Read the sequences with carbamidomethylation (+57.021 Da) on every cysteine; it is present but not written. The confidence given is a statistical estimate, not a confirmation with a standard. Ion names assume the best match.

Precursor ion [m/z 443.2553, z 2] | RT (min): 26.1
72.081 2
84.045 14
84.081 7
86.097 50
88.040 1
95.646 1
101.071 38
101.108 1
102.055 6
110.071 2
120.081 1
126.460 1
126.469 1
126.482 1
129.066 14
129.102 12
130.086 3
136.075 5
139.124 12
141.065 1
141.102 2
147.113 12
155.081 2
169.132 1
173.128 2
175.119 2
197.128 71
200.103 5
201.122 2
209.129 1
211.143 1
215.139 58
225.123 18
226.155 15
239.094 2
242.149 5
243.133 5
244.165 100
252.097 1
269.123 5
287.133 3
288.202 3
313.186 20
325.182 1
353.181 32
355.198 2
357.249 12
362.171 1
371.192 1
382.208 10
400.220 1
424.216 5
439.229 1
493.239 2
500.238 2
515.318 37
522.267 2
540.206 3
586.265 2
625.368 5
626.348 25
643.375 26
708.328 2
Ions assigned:
147.113 → y1 +K
244.165 → y2 +P
357.249 → y3 +L
515.318 → y5 +AS
643.375 → y6 +Q
243.133 → b2 +EI
371.192 → b3 +Q
129.102 → y1-18
130.086 → y1-17
226.155 → y2-18
625.368 → y6-18
626.348 → y6-17
313.186 → y6-18^2
225.123 → b2-18
353.181 → b3-18
424.216 → b4-18
102.055 → a1
215.139 → a2
173.128 → internal-SL-28
200.103 → internal-QA
201.122 → internal-SL
211.143 → internal-LP
242.149 → internal-IQ
269.123 → internal-QAS-18
287.133 → internal-QAS
400.220 → internal-IQAS
84.045 → Imm-E-18
84.081 → Imm-K-17
86.097 → Imm-L/I
101.071 → Imm-Q
101.108 → Imm-K
Candidate: EIQASLPK, probability 0.99
Mods: none | Cleavages seen: 5 of 7 | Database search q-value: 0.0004 | Species: Sordaria macrospora | Neutral mass: 884.496 Da | Order not shown by the fragments: E1-I2, A4-S5

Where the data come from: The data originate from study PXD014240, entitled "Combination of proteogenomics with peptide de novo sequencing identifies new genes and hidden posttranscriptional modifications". The biological source of the sample is Sordaria macrospora. Experimental condition: strain: R19027 (wild type); genotype: wild type; genome: PRJNA391581; material: mycelium; time: 7 days; medium: BMM liquid medium; method: trypsin digestion, pH 8. The proteins had been digested by trypsin.